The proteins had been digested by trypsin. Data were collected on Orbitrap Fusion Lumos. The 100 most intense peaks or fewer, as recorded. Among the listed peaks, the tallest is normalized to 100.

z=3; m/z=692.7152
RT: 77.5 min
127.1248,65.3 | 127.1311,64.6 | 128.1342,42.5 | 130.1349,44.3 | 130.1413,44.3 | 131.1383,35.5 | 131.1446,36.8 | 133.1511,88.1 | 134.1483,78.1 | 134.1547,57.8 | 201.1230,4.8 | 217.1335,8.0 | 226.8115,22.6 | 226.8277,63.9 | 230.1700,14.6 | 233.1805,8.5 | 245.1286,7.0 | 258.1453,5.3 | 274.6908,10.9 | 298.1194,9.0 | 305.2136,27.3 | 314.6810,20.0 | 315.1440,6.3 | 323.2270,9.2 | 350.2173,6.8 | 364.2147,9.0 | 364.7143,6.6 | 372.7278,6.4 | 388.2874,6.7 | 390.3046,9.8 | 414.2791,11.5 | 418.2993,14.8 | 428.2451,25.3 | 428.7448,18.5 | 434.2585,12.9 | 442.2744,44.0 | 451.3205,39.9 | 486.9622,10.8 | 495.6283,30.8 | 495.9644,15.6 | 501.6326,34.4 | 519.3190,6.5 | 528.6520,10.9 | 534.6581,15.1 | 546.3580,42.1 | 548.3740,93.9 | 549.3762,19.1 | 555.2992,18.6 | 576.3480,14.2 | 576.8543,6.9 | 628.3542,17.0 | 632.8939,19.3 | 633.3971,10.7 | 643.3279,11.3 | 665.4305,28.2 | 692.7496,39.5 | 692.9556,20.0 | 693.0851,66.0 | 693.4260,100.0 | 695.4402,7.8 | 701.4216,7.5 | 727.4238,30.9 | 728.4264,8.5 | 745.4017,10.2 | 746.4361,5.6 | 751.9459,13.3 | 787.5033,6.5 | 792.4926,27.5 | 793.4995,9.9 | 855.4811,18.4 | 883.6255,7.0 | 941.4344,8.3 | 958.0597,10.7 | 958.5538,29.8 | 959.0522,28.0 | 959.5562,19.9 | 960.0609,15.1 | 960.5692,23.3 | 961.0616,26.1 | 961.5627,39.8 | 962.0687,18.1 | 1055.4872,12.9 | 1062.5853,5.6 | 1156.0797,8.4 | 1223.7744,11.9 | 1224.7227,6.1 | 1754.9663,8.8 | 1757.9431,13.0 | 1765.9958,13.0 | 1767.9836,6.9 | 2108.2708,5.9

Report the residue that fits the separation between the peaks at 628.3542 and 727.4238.
The two peaks differ by 99.0696; this matches valine (V), residue mass 99.0684.

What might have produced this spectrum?
#1 [TMTpro]-HWVQWQDPFPK[TMTpro] (0.99)

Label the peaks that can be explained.
451.3205 -> y1 | 548.3740 -> y2 | 274.6908 -> y2(2+) | 695.4402 -> y3 | 792.4926 -> y4 | 442.2744 -> b1 | 628.3542 -> b2 | 314.6810 -> b2(2+) | 727.4238 -> b3 | 364.2147 -> b3(2+) | 855.4811 -> b4 | 428.2451 -> b4(2+) | 414.2791 -> a1 | 305.2136 -> whole tag | 127.1248 -> reporter | 127.1311 -> reporter | 128.1342 -> reporter | 130.1349 -> reporter | 130.1413 -> reporter | 131.1383 -> reporter | 131.1446 -> reporter | 133.1511 -> reporter | 134.1483 -> reporter | 134.1547 -> reporter | 364.7143 -> b3(2+) M+1 | 428.7448 -> b4(2+) M+1 | 549.3762 -> y2 M+1 | 728.4264 -> b3 M+1 | 793.4995 -> y4 M+1

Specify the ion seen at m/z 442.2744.
What appears at m/z 442.2744 is b1, namely the first residue (H), charge 1+.

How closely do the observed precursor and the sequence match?
Theoretical m/z = 692.7152, thus error = 0.0 ppm.